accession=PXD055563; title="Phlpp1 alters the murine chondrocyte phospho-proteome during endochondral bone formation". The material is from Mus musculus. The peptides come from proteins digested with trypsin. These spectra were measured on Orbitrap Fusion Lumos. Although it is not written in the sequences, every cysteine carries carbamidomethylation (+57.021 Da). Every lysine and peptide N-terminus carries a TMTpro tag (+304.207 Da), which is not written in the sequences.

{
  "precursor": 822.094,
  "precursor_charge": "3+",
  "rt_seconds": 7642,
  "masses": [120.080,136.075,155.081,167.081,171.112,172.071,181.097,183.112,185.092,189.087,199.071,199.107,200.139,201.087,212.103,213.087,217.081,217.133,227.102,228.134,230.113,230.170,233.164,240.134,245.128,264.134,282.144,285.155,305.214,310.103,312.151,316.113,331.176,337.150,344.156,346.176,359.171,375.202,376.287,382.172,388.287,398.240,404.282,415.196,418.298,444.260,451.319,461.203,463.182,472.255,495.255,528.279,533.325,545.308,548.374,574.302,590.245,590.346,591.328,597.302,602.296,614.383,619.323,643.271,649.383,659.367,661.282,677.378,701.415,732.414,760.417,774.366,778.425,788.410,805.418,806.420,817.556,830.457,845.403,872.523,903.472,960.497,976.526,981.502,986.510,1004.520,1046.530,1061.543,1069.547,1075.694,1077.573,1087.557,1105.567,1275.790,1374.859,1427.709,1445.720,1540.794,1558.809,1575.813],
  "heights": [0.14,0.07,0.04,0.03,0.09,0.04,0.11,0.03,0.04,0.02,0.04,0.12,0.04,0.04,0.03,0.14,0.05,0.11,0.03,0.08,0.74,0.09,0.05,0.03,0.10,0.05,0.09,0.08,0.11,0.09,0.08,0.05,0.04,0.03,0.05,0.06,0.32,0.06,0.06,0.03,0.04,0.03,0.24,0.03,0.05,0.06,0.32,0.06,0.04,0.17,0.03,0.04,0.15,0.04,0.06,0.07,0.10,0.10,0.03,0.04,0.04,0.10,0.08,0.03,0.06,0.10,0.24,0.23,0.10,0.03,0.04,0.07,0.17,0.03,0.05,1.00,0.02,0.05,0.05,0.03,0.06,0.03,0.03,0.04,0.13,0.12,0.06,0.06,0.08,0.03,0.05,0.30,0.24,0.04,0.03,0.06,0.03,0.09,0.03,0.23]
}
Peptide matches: {"VEGSEPTTPFNLFIGNLNPN": "99%"}
Modified residues: only the fixed ones
Calculated mass: 2463.2606 Da
Bonds covered: 10 of 19
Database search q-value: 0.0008
Species: Mus musculus
Measured neutral mass: 2463.260 Da
Stretches of unproven order: P9-L17, P19-N20
Marked peaks: 806.420 b5 | 230.113 y2 | 359.171 int PFN | 1087.557 b8-H2O | 1105.567 b8 | 404.282 b1 | 677.378 b4 | 778.425 a5 | 472.255 int PFNL | 533.325 b2 | 213.087 y2-NH3 | 120.080 Imm-F | 986.510 b7-H2O | 199.107 int PT | 1004.520 b7 | 305.214 cleaved tag | 181.097 int PT-H2O | 217.133 int PF-CO | 245.128 int PF | 590.346 b3 | 659.367 b4-H2O | 171.112 int IG | 285.155 int IGN | 619.323 int PFNLF | 228.134 int NL | 376.287 a1 | 375.202 int FNL | 649.383 a4 | 903.472 b6 | 346.176 int TPF | 1077.573 a8 | 217.081 int SE | 344.156 y3 | 200.139 int NL-CO | 172.071 int GN | 199.071 int SE-H2O | 212.103 y2-H2O | 1445.720 b11-H2O | 1558.809 b12-H2O | 227.102 int EP | 788.410 b5-H2O | 976.526 a7 | 398.240 int IGNL | 189.087 int SE-CO